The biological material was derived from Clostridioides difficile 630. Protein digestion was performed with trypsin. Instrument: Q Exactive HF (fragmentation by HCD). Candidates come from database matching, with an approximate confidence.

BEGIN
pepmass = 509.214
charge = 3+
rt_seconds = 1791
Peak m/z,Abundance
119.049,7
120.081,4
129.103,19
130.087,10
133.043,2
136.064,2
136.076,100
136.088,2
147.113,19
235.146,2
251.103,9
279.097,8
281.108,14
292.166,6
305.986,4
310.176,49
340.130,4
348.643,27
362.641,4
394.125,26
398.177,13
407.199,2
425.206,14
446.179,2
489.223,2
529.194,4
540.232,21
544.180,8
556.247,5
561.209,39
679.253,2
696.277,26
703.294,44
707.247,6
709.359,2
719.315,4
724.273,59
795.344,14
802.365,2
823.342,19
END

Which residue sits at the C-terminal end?
That is lysine (K).

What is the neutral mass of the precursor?
Using (m/z − 1.00728) × 3, the mass is 1524.620 Da.

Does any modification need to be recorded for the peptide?
Yes. Reportable: carbamidomethylation on C1.

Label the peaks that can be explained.
147.113 (y1 +K), 310.176 (y2 +Y), 425.206 (y3 +D), 540.232 (y4 +D), 703.294 (y5 +Y), 802.365 (y6 +V), 446.179 (b3 +C(cam)ER), 561.209 (b4 +D), 281.108 (b4++), 724.273 (b5 +Y), 362.641 (b5++), 823.342 (b6 +V), 129.103 (y1-H2O), 130.087 (y1-NH3), 292.166 (y2-H2O), 544.180 (b4-NH3), 707.247 (b5-NH3), 133.043 (a1), 696.277 (a5), 795.344 (a6), 251.103 (internal-DY-CO), 279.097 (internal-DY), 394.125 (internal-YDD), 136.076 (imm. Y)

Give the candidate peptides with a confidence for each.
1) C(cam)ERDYVYDDYK (secure, 99%)